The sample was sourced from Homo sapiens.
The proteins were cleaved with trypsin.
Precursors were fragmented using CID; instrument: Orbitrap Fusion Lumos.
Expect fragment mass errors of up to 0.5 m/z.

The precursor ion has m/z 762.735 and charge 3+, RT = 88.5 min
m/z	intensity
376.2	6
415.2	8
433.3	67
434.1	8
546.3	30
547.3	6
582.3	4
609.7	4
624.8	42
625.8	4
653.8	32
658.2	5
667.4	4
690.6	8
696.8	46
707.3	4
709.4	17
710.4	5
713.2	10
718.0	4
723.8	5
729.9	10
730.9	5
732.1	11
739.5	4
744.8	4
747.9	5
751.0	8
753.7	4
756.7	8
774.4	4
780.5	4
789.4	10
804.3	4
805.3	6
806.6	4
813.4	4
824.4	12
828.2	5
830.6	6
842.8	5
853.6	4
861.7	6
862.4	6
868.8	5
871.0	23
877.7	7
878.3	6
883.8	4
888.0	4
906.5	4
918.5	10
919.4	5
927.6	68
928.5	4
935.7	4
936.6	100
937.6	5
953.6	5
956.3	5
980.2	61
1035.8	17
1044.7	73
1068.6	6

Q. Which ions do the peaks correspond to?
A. 376.2 y1; 415.2 b4; 433.3 y2; 434.1 y2 13C; 546.3 y3; 547.3 y3 13C; 609.7 b9++; 624.8 y12+++; 653.8 y13+++; 667.4 b10++; 696.8 y14+++; 709.4 y4; 710.4 y4 13C; 713.2 y8++; 729.9 y15+++; 732.1 b11++; 774.4 b7; 789.4 b12++; 824.4 y5; 871.0 b13++; 888.0 y11++; 918.5 b14-H2O++; 927.6 b14++; 936.6 y12++; 953.6 y6; 980.2 y13++; 1044.7 y14++; 1068.6 y7

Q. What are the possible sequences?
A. VVESPDFSK[TMT6plex]DEDYLGK[TMT6plex] - 99%

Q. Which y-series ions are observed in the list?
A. y1, y2, y3, y4, y5, y6, y7, y8, y11, y12, y13, y14 and y15.

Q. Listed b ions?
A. b4, b7, b9, b10, b11, b12, b13 and b14.

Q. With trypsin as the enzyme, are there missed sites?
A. 1; cleavage was missed after K9.

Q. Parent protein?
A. SEC23-interacting protein (SEC23IP, Q9Y6Y8), residues 923 to 938.